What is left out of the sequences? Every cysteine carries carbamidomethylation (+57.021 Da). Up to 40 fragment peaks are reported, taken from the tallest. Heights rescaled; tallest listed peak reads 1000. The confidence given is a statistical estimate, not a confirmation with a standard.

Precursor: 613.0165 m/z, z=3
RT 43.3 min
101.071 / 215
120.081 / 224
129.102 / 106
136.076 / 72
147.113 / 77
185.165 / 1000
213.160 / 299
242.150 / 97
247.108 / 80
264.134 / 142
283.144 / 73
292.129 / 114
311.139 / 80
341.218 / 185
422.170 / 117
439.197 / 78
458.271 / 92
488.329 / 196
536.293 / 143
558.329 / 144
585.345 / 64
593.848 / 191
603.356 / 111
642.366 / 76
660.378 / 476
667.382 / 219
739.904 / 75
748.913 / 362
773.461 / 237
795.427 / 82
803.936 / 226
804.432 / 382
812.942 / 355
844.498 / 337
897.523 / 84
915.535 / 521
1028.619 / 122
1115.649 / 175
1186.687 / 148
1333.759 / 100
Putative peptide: VIQYFASIAAIGDRGKK
Estimated probability: 0.99
Calculated mass: 1836.0258 Da | Mass error: +1.0 ppm | Share of listed intensity explained: 95% | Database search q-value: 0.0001 | Protein match: Myosin-6 (MYH6, P13533) | Position in protein: 191-207 | Taxon: Homo sapiens
Matched peaks: y1 147.113, y4 488.329, y5 603.356, y6 660.378, y7 773.461, y8 844.498, y9 915.535, y9++ 458.271, y10 1028.619, y11 1115.649, y11++ 558.329, y12 1186.687, y12++ 593.848, y13 1333.759, y13++ 667.382, y14++ 748.913, y15++ 812.942, b2 213.160, b3 341.218, y1-H2O 129.102, y5-H2O 585.345, y6-H2O 642.366, y9-H2O 897.523, y14-H2O++ 739.904, y15-H2O++ 803.936, y15-NH3++ 804.432, a2 185.165, int(IQ) 242.150, int(QY-CO) 264.134, int(YF-CO) 283.144, int(QY) 292.129, int(YF) 311.139, int(QYF) 439.197, imm. Q 101.071, imm. F 120.081, imm. Y 136.076

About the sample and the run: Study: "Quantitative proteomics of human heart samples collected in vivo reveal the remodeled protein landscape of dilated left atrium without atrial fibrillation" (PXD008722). The specimen is from Homo sapiens. Enzymatic digestion was performed using trypsin. Spectra from Q Exactive, fragmentation method HCD.